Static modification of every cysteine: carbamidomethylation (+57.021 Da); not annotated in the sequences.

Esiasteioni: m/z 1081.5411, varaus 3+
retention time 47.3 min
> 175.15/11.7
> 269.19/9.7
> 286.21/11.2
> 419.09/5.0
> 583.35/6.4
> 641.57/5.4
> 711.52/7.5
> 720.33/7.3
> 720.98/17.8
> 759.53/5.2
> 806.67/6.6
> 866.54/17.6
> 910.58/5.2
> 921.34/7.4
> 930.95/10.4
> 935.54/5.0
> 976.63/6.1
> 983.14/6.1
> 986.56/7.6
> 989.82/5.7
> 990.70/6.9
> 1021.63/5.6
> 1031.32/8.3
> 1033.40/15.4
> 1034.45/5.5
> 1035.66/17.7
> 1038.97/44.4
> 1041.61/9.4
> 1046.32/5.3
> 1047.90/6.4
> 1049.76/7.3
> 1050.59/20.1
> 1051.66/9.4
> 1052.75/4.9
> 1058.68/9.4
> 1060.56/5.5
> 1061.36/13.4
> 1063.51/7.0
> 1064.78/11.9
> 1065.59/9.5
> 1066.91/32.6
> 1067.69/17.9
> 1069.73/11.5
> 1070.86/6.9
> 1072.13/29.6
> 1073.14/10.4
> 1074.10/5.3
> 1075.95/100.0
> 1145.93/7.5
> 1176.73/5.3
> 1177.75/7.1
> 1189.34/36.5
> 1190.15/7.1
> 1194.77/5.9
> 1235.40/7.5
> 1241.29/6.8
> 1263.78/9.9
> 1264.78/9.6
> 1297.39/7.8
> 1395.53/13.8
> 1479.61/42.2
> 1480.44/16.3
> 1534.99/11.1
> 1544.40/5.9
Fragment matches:
mz,ion
175.15,y1
269.19,b2-NH3
286.21,b2
583.35,y5-NH3
641.57,y12++
866.54,b8
930.95,y29+++
935.54,a9
990.70,y20++
1038.97,y32+++
1060.56,y22-H2O++
1066.91,b23-H2O++
1069.73,y22++
1177.75,y11-NH3
1189.34,y25++
1194.77,y11
1263.78,b13
1264.78,b13 M+1
1297.39,y27++
1395.53,y29++
1479.61,y31++
1534.99,b32++
First choice: ERPAPVSEPAAASPSVGAEASSTTFSASPATRR [90%]
PTMs: none; Calculated mass: 3241.5963 Da; Mass error: +1.6 ppm; Matched intensity: 40%; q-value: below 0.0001; Organism: Toxoplasma gondii; Measured neutral mass: 3241.601 Da; Stretches of unproven order: P3-A4, P5-V6, S7-E8, P9-A11, A12-S13, P14-S21, T23-R32

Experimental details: Species sampled: Toxoplasma gondii. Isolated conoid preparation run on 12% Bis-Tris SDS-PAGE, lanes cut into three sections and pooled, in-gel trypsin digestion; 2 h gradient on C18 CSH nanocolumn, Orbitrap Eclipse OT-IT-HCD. Digestion: trypsin. Which instrument? Orbitrap Eclipse. Fragment masses are of low resolution, good to about 0.5 m/z.